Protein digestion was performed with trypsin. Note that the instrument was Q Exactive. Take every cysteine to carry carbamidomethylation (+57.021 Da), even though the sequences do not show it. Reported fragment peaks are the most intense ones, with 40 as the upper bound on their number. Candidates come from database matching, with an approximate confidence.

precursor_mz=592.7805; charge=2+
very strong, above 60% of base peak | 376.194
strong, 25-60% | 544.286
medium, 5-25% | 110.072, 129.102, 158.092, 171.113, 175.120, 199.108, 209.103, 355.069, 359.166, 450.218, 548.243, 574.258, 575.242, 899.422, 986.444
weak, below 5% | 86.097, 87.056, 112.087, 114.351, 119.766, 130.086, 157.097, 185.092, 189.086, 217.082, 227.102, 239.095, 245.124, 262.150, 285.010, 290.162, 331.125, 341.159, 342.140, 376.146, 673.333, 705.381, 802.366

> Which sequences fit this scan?
TPSPEEPSQGR
ID confidence: 0.99

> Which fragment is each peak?
m/z 112.087: imm. R-NH3
m/z 158.092: y(1)-NH3
m/z 171.113: a(2)
m/z 175.120: y(1)
m/z 199.108: b(2)
m/z 450.218: y(8)++
m/z 544.286: y(5)
m/z 673.333: y(6)
m/z 802.366: y(7)
m/z 899.422: y(8)
m/z 986.444: y(9)